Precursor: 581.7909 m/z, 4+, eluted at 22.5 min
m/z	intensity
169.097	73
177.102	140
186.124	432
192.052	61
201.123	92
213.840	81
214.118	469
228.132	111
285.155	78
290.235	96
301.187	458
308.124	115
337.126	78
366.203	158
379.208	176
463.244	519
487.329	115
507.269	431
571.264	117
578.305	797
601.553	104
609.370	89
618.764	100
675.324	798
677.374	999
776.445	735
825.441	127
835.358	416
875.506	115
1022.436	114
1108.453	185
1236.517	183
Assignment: (+57.02)-IAHQAVVVNVGASWC(+57.02)PDC(+57.02)RK
Match confidence: low
Runners-up: IAH(+57.02)QAVVVNVGASWC(+57.02)PDC(+57.02)RK - very low
The doubt is over which residue is modified.
Observed mass: 2323.134 Da
Peak identities, assuming the first: y3 at 463.24, y5 at 675.32, y6 at 835.36, y8 at 1108.45, y10 at 1236.52, y10++ at 618.76, b3 at 379.21, b4 at 507.27, b5 at 578.31, b6 at 677.37, b7 at 776.45, b8 at 875.51, int VN-CO at 186.12, int VN at 214.12, int VGA at 228.13

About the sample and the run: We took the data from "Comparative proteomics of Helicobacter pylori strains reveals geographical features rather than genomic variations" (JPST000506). Experimental condition: organism: Helicobacter pylori. The proteins were cleaved with trypsin.